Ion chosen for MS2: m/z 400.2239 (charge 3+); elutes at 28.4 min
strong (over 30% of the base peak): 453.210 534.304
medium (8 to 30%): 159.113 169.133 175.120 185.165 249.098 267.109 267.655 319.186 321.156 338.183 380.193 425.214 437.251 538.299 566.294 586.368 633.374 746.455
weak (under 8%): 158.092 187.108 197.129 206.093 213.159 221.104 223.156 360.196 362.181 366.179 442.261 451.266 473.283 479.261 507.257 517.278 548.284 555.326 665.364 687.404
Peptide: SVEHIVPVYR
Confidence: 99%
Monoisotopic mass: 1197.6506 Da
Intensity explained: 86%
Cleavages seen: 8 of 9
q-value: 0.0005
Stretches of unproven order: S1-V2
Ions assigned: y4 (534.304), b4 (453.210), a2 (159.113), b5 (566.294), int(EH) (267.109), y6 (746.455), y4++ (267.655), y2 (338.183), y3 (437.251), y5 (633.374), y1 (175.120), int(EH-H2O) (249.098), int(IV-CO) (185.165), int(EHI) (380.193), a4 (425.214), a5 (538.299), y2-NH3 (321.156), int(VP-CO) (169.133), y7++ (442.261), int(VP) (197.129), y4-NH3 (517.278), b6 (665.364), b2 (187.108), int(EHI-H2O) (362.181), int(IV) (213.159), int(VEHI) (479.261), y1-NH3 (158.092), b5-H2O (548.284), int(VEH) (366.179)

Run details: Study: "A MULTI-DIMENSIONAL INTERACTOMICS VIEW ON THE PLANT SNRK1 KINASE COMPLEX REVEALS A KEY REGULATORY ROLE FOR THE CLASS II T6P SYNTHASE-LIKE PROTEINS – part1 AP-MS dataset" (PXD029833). organism=Arabidopsis thaliana. The study maps the protein interaction landscape of the plant SnRK1 kinase complex in Arabidopsis. This part holds affinity purification–mass spectrometry runs of GSrhino-tagged SnRK1 subunits and interactors, expressed in cell cultures or seedlings, with some experiments using DSP cross-linking or digitonin. The protease here was trypsin.